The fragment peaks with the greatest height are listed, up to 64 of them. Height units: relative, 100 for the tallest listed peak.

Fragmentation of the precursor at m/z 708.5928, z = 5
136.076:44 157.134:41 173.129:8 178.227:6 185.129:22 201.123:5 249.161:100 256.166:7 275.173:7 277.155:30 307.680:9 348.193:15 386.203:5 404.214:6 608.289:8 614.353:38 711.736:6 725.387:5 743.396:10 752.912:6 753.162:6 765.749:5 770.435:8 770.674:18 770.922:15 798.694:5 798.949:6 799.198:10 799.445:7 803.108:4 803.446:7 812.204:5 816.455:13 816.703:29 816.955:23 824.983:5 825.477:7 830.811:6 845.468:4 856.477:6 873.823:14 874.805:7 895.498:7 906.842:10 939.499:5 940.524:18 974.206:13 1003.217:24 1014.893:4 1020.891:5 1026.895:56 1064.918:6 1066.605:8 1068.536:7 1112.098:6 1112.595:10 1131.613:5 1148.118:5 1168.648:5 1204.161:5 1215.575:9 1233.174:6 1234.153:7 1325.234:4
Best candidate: YIAIASTTVETKEPEKEIRPALELLEPIEQK [0.99]
Elemental formula: C159H264N38O52; Calculated monoisotopic mass: 3537.9182 Da; Mass error: +2.7 ppm
Annotated peaks: 275.173 [y2], 404.214 [y3], 614.353 [y5], 307.680 [y5²⁺], 743.396 [y6], 856.477 [y7], 824.983 [y14²⁺], 1066.605 [y18²⁺], 830.811 [y21³⁺], 873.823 [y22³⁺], 906.842 [y23³⁺], 940.524 [y24³⁺], 974.206 [y25³⁺], 1003.217 [y26³⁺], 1026.895 [y27³⁺], 277.155 [b2], 348.193 [b3], 1131.613 [b30³⁺], 386.203 [y3-H2O], 725.387 [y6-H2O], 249.161 [a2], 157.134 [int IA-CO], 173.129 [int TV-CO], 185.129 [int IA], 201.123 [int TV], 256.166 [int AIA], 136.076 [immonium Y]

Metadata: The protease here was trypsin. Spectra were acquired by HCD fragmentation; the instrument was Orbitrap Fusion Lumos.